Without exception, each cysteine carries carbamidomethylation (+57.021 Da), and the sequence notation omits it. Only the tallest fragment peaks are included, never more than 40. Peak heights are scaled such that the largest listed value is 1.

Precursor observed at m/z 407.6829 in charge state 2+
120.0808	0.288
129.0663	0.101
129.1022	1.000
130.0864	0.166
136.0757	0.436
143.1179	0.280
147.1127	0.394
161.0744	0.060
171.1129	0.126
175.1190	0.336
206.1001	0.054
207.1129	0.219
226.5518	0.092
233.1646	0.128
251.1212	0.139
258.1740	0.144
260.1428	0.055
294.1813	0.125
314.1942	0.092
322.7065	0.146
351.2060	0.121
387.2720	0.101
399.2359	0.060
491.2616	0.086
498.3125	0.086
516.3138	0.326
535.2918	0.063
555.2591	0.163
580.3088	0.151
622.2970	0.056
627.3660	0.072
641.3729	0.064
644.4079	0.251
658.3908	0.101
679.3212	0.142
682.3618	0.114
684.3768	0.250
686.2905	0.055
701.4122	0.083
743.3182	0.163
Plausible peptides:
1. AGMM[+15.9949]NFK	good, 95%
Modifications: oxidation on M4; Bond coverage: 5 of 6; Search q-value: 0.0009; Source protein: Hydroxylamine reductase (hcp, H9UDV4); Organism: Fervidobacterium pennivorans
Interpreted peaks: imm(F) = 120.0808, b2+ = 129.0663, y1-H2O+ = 129.1022, y1-NH3+ = 130.0864, y1+ = 147.1127, y2+ = 294.1813, y4-CH4SO+ = 491.2616, y4+ = 555.2591, y5-CH4SO+ = 622.2970, y6-CH4SO+ = 679.3212, y5+ = 686.2905, y6+ = 743.3182

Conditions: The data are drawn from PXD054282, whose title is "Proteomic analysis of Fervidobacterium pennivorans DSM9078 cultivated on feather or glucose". Source organism: Fervidobacterium pennivorans DSM 9078. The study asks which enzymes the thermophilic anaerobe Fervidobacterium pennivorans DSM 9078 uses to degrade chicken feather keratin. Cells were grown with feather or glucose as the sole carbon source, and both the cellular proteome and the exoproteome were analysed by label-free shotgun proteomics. The sample: strain: DSM 9078; genome: CP003260. The proteins were cleaved with trypsin. The measurements were made on Orbitrap Exploris 480.